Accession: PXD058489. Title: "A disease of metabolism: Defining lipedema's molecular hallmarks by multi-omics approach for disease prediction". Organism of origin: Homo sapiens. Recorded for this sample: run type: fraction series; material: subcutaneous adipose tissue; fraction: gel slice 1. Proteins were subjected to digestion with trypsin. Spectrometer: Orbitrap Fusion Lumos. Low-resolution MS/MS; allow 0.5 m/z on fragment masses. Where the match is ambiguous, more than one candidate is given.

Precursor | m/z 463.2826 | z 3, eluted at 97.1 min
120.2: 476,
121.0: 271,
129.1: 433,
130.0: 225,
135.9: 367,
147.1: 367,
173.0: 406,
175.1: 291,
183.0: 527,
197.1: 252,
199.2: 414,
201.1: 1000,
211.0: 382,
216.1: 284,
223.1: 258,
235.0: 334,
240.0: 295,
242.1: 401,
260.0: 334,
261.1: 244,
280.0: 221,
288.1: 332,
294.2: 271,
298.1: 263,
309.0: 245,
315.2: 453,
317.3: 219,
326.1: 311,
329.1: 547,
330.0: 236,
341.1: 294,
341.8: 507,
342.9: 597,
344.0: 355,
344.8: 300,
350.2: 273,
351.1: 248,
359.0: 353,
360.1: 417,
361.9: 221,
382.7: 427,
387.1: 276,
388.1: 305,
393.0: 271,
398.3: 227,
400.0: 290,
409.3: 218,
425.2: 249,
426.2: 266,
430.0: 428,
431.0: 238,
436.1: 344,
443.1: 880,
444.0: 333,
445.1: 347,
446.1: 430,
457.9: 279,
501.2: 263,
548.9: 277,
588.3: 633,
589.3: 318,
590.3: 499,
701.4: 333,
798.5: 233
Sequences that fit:
- KSQVFPLSLQLK	0.99
PTMs: none
Chemical formula: C65H110N16O17
Theoretical neutral mass: 1386.8235 Da
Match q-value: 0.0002
Protein: Plexin-D1 (PLXND1, Q9Y4D7)
Observed mass: 1386.826 Da
Peak identities: 129.1 is y1-H2O, 147.1 is y1, 216.1 is b2, 242.1 is y2-H2O, 260.0 is y2, 326.1 is b3-H2O, 388.1 is y3, 400.0 is y7++, 425.2 is b4-H2O, 443.1 is b4, 444.0 is b4 isotope, 501.2 is y4 or b9++, 588.3 is y5, 589.3 is y5 isotope, 590.3 is b5, 701.4 is y6, 798.5 is y7